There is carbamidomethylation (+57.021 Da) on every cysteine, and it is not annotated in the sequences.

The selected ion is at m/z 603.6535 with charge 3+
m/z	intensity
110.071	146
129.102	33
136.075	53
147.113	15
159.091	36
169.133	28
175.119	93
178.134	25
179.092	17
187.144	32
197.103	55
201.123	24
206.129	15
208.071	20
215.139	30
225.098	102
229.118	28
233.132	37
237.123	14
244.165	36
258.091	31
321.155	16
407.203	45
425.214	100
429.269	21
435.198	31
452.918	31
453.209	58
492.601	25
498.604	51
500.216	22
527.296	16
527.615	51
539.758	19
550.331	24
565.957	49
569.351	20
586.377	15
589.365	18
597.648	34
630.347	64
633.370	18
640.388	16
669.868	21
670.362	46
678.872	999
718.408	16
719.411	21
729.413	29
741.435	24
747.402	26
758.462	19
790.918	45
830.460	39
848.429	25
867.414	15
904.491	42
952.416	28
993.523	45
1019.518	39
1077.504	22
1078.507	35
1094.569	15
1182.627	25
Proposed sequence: LDSHPCLEVTAAALRR [99%]
PTMs: only the fixed ones | Formula: C76H129N25O24S | Monoisotopic mass: 1807.9363 Da | Error: +1.3 ppm | Intensity explained: 71% | Cleavages seen: 10 of 15 | Source protein: Aminopeptidase B (RNPEP, Q9H4A4) | Location: 80-95 | Protein's organism: Homo sapiens | Measured neutral mass: 1807.939 Da | Stretches of unproven order: L7-E8, T10-A11, A12-R15
Annotated peaks:
  110.07 Imm-H
  175.12 y(1)
  197.10 internal SH-28
  201.12 a(2)
  225.10 internal SH
  229.12 b(2)
  258.09 internal PC
  425.21 a(4)
  429.27 y(8)^2
  435.20 b(4)-18
  453.21 b(4)
  498.60 y(13)^3
  500.22 internal PCLE
  527.62 y(14)^3
  550.33 y(10)^2
  565.96 y(15)^3
  569.35 y(5)-17
  586.38 y(5)
  597.65 precursor-18^3
  630.35 y(11)^2
  640.39 y(6)-17
  669.87 y(12)-18^2
  670.36 y(12)-17^2
  678.87 y(12)^2
  741.44 y(7)-17
  747.40 y(13)^2
  758.46 y(7)
  790.92 y(14)^2
  848.43 y(15)^2
  952.42 b(8)
Looks chimeric with: LTYTAEVSVPK, 2+, precursor 604.33. Ions: y(1) 147.11, b(2) 215.14, y(2) 244.17, y(7) 729.41, y(8) 830.46, y(9) 993.52, y(10) 1094.57

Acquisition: Sample from Homo sapiens. Sample details: material: right atrium biopsy; clinical group: mitral valve regurgitation; fraction: 10. The enzyme used for digestion was trypsin. Setup: Q Exactive, HCD.